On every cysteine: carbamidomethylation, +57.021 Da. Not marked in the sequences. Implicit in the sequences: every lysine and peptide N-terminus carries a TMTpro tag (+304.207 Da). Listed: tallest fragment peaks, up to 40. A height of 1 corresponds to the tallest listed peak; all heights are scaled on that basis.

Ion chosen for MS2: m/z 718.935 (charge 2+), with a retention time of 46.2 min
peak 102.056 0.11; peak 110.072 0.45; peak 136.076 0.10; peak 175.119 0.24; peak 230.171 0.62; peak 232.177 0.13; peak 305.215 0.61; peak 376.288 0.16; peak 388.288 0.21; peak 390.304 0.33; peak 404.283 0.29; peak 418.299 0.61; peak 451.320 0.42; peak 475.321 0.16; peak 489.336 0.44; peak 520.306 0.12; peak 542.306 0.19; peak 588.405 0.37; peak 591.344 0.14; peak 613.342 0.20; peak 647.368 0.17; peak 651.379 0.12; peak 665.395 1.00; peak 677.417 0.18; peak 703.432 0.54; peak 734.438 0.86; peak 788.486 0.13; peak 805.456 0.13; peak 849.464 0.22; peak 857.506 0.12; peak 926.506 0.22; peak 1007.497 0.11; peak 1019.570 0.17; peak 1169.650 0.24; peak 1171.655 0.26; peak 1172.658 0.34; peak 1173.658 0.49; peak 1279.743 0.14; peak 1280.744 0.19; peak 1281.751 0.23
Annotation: 734.438 -> y4, 418.299 -> b1, 305.215 -> intact tag, 703.432 -> b4, 489.336 -> b2, 451.320 -> y1, 588.405 -> b3, 390.304 -> a1, 849.464 -> y5, 677.417 -> y3, 1019.570 -> y7, 857.506 -> b6, 102.056 -> E immonium
Candidates, best first:
  IAVDGPEK, probability 0.99
Molecular formula: C52[13C]14H111N11[15N]4O19 | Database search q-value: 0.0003 | Order not shown by the fragments: none

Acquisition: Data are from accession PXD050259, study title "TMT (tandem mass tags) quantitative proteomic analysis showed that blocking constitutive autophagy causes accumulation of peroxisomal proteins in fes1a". In terms of species, the sample is from Arabidopsis thaliana. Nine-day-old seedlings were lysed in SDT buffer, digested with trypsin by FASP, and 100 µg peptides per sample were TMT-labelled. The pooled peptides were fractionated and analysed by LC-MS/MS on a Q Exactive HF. Sample conditions: material: seedlings; medium: MS solid medium. Proteins were cut into peptides with trypsin. Which instrument and fragmentation? Q Exactive HF and HCD.